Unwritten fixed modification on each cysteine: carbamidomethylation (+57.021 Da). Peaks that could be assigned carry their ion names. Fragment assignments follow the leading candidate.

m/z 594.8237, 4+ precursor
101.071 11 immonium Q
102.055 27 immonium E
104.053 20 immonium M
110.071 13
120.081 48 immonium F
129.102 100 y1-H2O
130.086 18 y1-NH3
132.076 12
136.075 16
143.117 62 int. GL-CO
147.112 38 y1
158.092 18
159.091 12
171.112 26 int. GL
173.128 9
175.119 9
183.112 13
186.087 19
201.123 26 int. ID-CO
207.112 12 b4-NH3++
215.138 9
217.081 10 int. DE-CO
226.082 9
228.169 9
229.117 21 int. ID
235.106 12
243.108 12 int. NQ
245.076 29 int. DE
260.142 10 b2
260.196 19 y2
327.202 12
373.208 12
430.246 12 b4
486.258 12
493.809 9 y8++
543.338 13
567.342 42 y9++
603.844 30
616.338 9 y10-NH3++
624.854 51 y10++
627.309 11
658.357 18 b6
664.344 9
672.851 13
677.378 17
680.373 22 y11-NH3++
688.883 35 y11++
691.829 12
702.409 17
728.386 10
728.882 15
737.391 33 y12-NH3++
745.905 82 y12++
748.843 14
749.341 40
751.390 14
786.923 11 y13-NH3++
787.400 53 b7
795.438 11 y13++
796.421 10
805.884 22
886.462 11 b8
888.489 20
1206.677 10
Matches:
* MKGLIDEVNQDFTNRINKLK | near certain
PTMs: none; Theoretical neutral mass: 2375.2631 Da; Matched intensity: 65%; Source protein: Fibrinogen alpha chain (FGA, P02671); Residues: 70-89; Species: Homo sapiens; Neutral mass: 2375.266 Da; Stretches of unproven order: M1-K2, G3-L4, I5-D6, T13-K18

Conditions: The sample was taken from Homo sapiens. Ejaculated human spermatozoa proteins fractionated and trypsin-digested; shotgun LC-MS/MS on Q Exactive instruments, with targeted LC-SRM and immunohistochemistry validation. Sample details: material: ejaculated spermatozoa. Enzyme: trypsin. Fragmentation was carried out by HCD.